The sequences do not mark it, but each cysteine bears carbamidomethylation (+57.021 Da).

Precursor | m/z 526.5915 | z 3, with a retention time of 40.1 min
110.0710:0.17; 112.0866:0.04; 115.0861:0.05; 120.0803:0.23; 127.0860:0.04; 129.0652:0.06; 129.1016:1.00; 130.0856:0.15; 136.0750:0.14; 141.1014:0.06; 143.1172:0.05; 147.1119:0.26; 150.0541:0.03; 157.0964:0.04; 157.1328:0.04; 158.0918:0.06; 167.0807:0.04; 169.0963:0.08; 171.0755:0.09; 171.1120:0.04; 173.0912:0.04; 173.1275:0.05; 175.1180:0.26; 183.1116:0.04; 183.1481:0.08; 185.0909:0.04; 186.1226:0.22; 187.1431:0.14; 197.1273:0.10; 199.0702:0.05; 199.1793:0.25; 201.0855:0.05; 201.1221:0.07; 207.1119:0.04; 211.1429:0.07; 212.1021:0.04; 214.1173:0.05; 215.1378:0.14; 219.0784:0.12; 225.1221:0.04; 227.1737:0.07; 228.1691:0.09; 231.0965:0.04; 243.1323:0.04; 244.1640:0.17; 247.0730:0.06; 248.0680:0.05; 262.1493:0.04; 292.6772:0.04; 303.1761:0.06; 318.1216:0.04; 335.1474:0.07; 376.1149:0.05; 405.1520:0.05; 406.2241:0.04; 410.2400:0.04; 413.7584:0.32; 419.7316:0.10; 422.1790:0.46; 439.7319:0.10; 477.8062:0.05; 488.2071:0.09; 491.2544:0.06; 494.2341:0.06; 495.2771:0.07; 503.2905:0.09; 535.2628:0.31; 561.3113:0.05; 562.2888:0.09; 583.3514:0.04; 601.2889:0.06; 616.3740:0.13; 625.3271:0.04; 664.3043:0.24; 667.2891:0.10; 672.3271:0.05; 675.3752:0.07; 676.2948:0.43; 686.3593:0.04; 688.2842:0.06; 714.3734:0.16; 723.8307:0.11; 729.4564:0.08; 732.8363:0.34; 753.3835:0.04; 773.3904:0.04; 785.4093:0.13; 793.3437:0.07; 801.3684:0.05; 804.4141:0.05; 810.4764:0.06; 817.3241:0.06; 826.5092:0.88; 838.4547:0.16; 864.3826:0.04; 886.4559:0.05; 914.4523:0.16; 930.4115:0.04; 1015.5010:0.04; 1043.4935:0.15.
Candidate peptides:
1. ILTRDDAEEISCR [99%]
PTMs: only the fixed ones; Formula: C63H108N20O25S; Calculated mass: 1576.7515 Da; Error: +0.7 ppm; Protein's organism: Sparus aurata; Precursor neutral mass: 1576.753 Da
Ions assigned: 175.1180 [y1]; 335.1474 [y2]; 422.1790 [y3]; 535.2628 [y4]; 664.3043 [y5]; 793.3437 [y6]; 864.3826 [y7]; 676.2948 [y11²⁺]; 732.8363 [y12²⁺]; 227.1737 [b2]; 714.3734 [b6]; 785.4093 [b7]; 914.4523 [b8]; 1043.4935 [b9]; 158.0918 [y1-NH3]; 318.1216 [y2-NH3]; 405.1520 [y3-NH3]; 667.2891 [y11-H2O²⁺]; 723.8307 [y12-H2O²⁺]; 199.1793 [a2]; 886.4559 [a8]; 1015.5010 [a9]; 488.2071 [int TRDD]; 112.0866 [immonium R-NH3]
Looks chimeric with: VKPLLQVTR, 2+, precursor 527.34. Ions: 228.1691 [b2]; 503.2905 [y4]; 616.3740 [y5]; 729.4564 [y6]; 826.5092 [y7]

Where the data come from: Organism(s): Sparus aurata. Recorded for this sample: material: skin mucus; treatment: hypoxia. Proteins were cut into peptides with trypsin. MS used: Q Exactive.